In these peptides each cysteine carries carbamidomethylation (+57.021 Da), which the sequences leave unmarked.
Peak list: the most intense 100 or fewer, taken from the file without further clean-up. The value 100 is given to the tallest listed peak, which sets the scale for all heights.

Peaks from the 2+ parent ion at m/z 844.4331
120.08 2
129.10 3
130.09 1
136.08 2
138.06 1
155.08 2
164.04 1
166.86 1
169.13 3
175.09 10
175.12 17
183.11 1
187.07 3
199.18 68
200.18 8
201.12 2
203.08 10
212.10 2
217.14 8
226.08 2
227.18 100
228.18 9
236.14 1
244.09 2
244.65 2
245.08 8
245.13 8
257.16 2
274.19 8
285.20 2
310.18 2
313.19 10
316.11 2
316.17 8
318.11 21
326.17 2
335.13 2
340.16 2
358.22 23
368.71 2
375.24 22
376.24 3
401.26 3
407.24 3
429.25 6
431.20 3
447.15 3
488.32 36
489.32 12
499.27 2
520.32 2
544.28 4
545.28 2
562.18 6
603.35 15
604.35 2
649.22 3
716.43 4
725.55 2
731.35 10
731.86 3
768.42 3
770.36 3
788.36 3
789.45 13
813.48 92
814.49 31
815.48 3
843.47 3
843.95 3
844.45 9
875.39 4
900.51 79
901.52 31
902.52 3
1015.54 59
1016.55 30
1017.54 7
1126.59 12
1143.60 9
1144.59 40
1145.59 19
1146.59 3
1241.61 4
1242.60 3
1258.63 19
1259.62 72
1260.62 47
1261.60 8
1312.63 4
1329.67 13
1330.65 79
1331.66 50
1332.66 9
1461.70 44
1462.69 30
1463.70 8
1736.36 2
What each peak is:
* 175.12 = y1
* 274.19 = y2
* 375.24 = y3
* 488.32 = y4
* 603.35 = y5
* 716.43 = y6
* 813.48 = y7
* 407.24 = y7^2
* 900.51 = y8
* 1015.54 = y9
* 1144.59 = y10
* 1259.62 = y11
* 1330.65 = y12
* 1461.70 = y13
* 731.35 = y13^2
* 227.18 = b2
* 358.22 = b3
* 429.25 = b4
* 544.28 = b5
* 788.36 = b7
* 875.39 = b8
* 257.16 = y2-17
* 499.27 = y9-18^2
* 1126.59 = y10-18
* 1241.61 = y11-18
* 1312.63 = y12-18
* 199.18 = a2
* 401.26 = a4
* 175.09 = int(MA-28)
* 183.11 = int(TV-18)
* 187.07 = int(AD)
* 201.12 = int(TV)
* 203.08 = int(MA)
* 217.14 = int(LM-28)
* 245.08 = int(DQ[+0.9840])
* 245.13 = int(LM)
* 316.11 = int(ADQ[+0.9840])
* 316.17 = int(LMA)
* 318.11 = int(MAD)
* 326.17 = int(PLD)
* 431.20 = int(LMAD)
* 200.18 = a2 13C
* 228.18 = b2 13C
* 376.24 = y3 13C
* 489.32 = y4 13C
* 545.28 = b5 13C
* 604.35 = y5 13C
* 814.49 = y7 13C
* 901.52 = y8 13C
* 902.52 = y8 13C2
* 1016.55 = y9 13C
* 1145.59 = y10 13C
* 1146.59 = y10 13C2
* 1260.62 = y11 13C
* 1331.66 = y12 13C
* 1332.66 = y12 13C2
Top candidate: LLMADQ[+0.9840]DSPLDLTVR [99%]
Mods: deamidation on Q6
Molecular formula: C72H122N18O26S
Monoisotopic mass: 1686.8498 Da
Mass error: +1.1 ppm
Bonds covered: 13 of 14
Protein: Ligand-dependent corepressor (LCOR, Q96JN0)
Position in protein: 56-70
Residues the ladder does not order: none

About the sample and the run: The origin of the sample is Homo sapiens. Digestion: trypsin. MS/MS fragmentation: HCD.